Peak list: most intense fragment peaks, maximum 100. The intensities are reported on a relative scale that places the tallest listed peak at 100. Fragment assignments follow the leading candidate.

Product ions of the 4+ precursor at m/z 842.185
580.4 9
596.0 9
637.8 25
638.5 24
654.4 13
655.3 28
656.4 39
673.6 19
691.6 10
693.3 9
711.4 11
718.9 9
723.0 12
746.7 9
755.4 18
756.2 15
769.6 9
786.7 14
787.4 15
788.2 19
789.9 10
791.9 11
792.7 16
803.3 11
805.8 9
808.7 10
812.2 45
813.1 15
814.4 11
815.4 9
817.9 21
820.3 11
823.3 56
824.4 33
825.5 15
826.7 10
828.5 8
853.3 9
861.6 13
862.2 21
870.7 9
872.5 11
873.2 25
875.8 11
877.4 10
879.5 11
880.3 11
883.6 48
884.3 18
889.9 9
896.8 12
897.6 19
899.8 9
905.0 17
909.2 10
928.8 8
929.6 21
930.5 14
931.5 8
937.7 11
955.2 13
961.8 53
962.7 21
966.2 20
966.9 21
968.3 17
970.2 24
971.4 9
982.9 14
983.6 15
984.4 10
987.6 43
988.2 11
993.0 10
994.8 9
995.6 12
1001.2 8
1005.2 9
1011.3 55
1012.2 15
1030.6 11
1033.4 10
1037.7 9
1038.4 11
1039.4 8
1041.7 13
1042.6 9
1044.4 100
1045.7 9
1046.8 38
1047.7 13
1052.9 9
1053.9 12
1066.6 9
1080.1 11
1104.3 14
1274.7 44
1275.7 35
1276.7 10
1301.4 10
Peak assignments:
  580.4 b5
  769.6 y7
  812.2 b14^2
  823.3 y16^2
  861.6 b15^2
  872.5 y17^2
  883.6 y9
  961.8 b17^2 or b9
  987.6 b27^3
  1001.2 b28-NH3^3
  1011.3 b18^2 or y28^3
  1030.6 y10
  1046.8 b19^2
  1274.7 y12
  1275.7 y12 iso1
  1301.4 y24^2
Putative peptide: VHVEDGKPVEYQQLVAEVAPFFGGHIIGDSK - very high
Theoretical neutral mass: 3364.7092 Da; Share of listed intensity explained: 28%; Bonds covered: 9 of 30; Species: Chlamydomonas reinhardtii; Precursor neutral mass: 3364.711 Da; Stretches of unproven order: V1-D5, G6-K7, P8-L14, A16-A19, P20-F21, H25-I27, G28-K31

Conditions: The sample is from Chlamydomonas reinhardtii. The protease here was trypsin. These are CID spectra. Fragment m/z values are accurate only to about 0.5.